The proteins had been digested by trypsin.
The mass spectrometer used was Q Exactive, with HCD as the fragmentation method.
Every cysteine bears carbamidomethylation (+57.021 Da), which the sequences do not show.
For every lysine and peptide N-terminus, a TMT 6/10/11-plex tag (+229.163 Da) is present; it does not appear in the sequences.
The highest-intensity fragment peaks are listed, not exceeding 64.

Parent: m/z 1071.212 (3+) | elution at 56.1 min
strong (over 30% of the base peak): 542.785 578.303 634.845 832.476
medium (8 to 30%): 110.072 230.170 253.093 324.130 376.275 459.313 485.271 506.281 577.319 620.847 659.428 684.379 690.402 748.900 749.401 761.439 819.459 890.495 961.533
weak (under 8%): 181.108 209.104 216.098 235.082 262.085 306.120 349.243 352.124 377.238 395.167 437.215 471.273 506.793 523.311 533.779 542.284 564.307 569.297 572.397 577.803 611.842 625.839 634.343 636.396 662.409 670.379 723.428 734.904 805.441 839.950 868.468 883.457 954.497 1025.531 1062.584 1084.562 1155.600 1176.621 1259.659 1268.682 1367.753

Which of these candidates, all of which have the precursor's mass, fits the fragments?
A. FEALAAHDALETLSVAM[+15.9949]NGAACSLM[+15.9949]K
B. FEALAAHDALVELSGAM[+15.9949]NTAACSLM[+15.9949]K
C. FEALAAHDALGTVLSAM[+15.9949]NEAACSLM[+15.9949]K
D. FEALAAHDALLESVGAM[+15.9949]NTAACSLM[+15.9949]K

(B)
Compare the matched b and y ions: 20 for A, 24 for B, 20 for C and 20 for D.

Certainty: 0.99
Marked peaks: 110.072 -> imm(H), 181.108 -> int(AH-28), 209.104 -> int(AH), 216.098 -> int(NT), 230.170 -> whole tag, 253.093 -> int(HD), 262.085 -> int(M[+15.9949]N), 324.130 -> int(AHD), 349.243 -> a1, 376.275 -> y1, 377.238 -> b1, 395.167 -> int(AAHD), 437.215 -> int(HDAL), 459.313 -> y2-64, 485.271 -> b7^2+, 506.281 -> b2, 523.311 -> y2, 533.779 -> b8-18^2+, 542.785 -> b8^2+, 569.297 -> b9-18^2+, 572.397 -> y3-64, 577.319 -> b3, 578.303 -> b9^2+, 625.839 -> b10-18^2+, 634.845 -> b10^2+, 636.396 -> y3, 659.428 -> y4-64, 662.409 -> a4, 684.379 -> b11^2+, 690.402 -> b4, 723.428 -> y4, 748.900 -> b12^2+, 749.401 -> b12^2+ iso1, 761.439 -> b5, 805.441 -> b13^2+, 819.459 -> y5-64, 832.476 -> b6, 839.950 -> b14-18^2+, 868.468 -> b15-18^2+, 883.457 -> y5, 890.495 -> y6-64, 954.497 -> y6, 961.533 -> y7-64, 1025.531 -> y7, 1062.584 -> y8-64, 1084.562 -> b8, 1155.600 -> b9, 1176.621 -> y9-64, 1268.682 -> b10, 1367.753 -> b11